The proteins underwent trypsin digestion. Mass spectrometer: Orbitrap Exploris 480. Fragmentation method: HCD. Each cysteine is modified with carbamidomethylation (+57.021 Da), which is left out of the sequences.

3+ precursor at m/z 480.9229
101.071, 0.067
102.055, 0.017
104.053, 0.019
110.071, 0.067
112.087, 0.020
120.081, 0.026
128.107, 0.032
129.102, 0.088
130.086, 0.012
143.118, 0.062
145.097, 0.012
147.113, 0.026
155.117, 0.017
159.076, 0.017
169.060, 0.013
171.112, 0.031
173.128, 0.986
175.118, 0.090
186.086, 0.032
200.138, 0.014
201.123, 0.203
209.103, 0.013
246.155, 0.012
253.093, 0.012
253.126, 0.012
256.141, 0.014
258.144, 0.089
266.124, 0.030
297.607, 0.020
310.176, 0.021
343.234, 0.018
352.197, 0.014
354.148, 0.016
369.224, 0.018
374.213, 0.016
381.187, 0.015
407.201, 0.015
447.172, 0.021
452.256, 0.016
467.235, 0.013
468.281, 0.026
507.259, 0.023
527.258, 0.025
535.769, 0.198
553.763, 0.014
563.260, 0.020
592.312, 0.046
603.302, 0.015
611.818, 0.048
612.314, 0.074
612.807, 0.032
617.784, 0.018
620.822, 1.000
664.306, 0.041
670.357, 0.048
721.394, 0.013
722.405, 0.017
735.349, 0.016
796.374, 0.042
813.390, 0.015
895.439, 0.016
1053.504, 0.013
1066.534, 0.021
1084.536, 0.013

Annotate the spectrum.
y11^2 at 620.82; a2 at 173.13; b2 at 201.12; y9^2 at 535.77; y1 at 175.12; b3 at 258.14; y11-17^2 at 612.31; imm(H) at 110.07; internal GI-28 at 143.12; y11-18^2 at 611.82; y12^2 at 670.36; y10^2 at 592.31; y6-17 at 796.37; internal GI at 171.11; y3 at 468.28; y9-17^2 at 527.26; y8^2 at 507.26; imm(R-17) at 112.09; internal GT at 159.08; imm(E) at 102.06; y7-17 at 895.44; y6 at 813.39; y6^2 at 407.20; y9-17 at 1053.50

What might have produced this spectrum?
TVGIGTVSEEHRR
Confidence: 99%

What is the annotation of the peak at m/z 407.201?
m/z 407.201 is due to y6^2, that is, the last 6 residues (SEEHRR), charge 2+.